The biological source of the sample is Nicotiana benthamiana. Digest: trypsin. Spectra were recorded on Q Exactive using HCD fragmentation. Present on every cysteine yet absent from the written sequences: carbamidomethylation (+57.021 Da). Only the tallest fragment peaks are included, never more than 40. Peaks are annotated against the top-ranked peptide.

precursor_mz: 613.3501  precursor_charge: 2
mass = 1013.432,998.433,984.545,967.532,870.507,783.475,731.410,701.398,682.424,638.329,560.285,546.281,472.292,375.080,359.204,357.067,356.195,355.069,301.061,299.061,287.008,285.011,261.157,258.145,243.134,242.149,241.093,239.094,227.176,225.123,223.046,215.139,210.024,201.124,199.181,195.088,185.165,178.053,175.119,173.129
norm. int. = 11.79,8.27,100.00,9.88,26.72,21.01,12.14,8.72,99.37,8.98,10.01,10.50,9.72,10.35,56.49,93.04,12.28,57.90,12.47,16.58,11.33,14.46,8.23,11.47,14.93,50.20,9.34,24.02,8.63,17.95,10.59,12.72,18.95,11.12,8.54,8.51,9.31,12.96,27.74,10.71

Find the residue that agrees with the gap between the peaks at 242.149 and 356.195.
The observed gap, 114.046, agrees with the residue mass of asparagine (N), 114.043.

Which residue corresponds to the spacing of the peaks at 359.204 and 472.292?
The step is 113.088; leucine or isoleucine (L/I) has residue mass 113.084 and matches it.

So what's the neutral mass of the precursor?
1224.686 Da, found by subtracting 1.00728 from the m/z and multiplying the difference by 2.

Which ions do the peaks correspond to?
175.119 [y_1 +R], 359.204 [y_3 +PS], 472.292 [y_4 +I], 682.424 [y_6 +PL], 783.475 [y_7 +T], 870.507 [y_8 +S], 984.545 [y_9 +N], 242.149 [b_2 +LQ], 356.195 [b_3 +N], 967.532 [y_9-17], 225.123 [b_2-17], 199.181 [internal-LI-28], 227.176 [internal-LI]

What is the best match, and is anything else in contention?
LQNSTPLIPSR
Confidence: 0.99